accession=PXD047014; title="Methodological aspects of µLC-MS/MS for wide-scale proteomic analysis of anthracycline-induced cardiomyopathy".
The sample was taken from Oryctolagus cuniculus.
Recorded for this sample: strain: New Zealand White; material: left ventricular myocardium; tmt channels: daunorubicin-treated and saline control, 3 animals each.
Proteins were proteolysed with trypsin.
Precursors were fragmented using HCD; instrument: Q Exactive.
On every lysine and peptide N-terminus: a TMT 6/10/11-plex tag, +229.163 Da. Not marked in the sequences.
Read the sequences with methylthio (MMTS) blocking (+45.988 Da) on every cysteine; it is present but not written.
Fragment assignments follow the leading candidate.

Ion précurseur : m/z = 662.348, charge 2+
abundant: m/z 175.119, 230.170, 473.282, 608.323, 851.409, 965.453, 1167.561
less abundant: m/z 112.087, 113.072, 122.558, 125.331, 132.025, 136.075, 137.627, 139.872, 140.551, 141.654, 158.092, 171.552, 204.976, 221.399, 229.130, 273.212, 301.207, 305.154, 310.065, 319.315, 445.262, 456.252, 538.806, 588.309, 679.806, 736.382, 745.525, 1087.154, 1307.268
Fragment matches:
y1 +R	175.119
y4 +NIA	473.282
y5 +D	588.309
b1 +A	301.207
b3 +SG	445.262
b4 +Y	608.323
b5 +Q	736.382
b6 +D	851.409
b7 +N	965.453
y1-NH3	158.092
y2-NH3	229.130
y4-NH3	456.252
a1	273.212
imm. R-NH3	112.087
imm. Y	136.075
intact tag	230.170
Proposed peptides:
1) ASGYQDNIAR (confidence 0.99)
Formula: C53[13C]4H91N16[15N]O19 | Monoisotopic mass: 1322.6782 Da | Intensity explained: 61% | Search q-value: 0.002 | Organism: Oryctolagus cuniculus | Measured neutral mass: 1322.681 Da | Peptide ends: one end was not made by the enzyme | Residues whose order the peaks leave open: S2-G3, I8-A9